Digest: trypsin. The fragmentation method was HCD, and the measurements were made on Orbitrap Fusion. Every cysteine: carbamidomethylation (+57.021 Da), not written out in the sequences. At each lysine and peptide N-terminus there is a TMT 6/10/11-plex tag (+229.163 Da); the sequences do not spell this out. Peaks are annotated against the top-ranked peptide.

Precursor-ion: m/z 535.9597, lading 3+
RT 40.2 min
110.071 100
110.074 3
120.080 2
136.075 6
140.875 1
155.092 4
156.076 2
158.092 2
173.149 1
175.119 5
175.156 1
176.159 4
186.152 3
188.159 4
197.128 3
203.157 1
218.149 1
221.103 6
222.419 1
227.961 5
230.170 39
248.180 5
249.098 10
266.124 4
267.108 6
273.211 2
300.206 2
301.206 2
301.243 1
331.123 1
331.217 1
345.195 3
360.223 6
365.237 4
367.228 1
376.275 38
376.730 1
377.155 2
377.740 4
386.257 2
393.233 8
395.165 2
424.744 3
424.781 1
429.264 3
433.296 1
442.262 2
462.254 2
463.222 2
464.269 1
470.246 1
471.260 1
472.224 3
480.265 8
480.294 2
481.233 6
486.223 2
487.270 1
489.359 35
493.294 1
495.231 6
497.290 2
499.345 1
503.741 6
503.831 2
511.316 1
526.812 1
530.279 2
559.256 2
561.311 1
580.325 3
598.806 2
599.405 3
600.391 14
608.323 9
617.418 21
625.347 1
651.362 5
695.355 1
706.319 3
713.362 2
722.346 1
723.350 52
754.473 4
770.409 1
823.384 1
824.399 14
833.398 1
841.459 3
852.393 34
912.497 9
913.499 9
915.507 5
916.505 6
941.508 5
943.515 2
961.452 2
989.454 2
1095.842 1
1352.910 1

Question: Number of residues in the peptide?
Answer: The peptide has 9 residues.

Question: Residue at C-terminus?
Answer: K, lysine.

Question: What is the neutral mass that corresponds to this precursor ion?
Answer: 1604.857 Da, calculated as (m/z − 1.00728) × 3.

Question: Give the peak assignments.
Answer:
376.275	y1
489.359	y2
617.418	y3
754.473	y4
377.740	y4^2
442.262	y5^2
393.233	b1
480.265	b2
608.323	b3
723.350	b4
852.393	b5
989.454	b6
495.231	b6^2
559.256	b7^2
599.405	y3-18
600.391	y3-17
598.806	y8-17^2
462.254	b2-18
706.319	b4-17
486.223	b6-18^2
365.237	a1
580.325	a3
695.355	a4
824.399	a5
961.452	a6
530.279	precursor-17^3
249.098	internal-EH-18
266.124	internal-HQ
267.108	internal-EH
331.123	internal-SQD
377.155	internal-EHQ-18
395.165	internal-EHQ
110.071	imm(H)
136.075	imm(Y)
230.170	tag ion

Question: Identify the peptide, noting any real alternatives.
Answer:
1) YSQDEHQLK, probability 0.99

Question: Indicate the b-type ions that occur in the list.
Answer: b1, b2, b3, b4, b5, b6 and b7.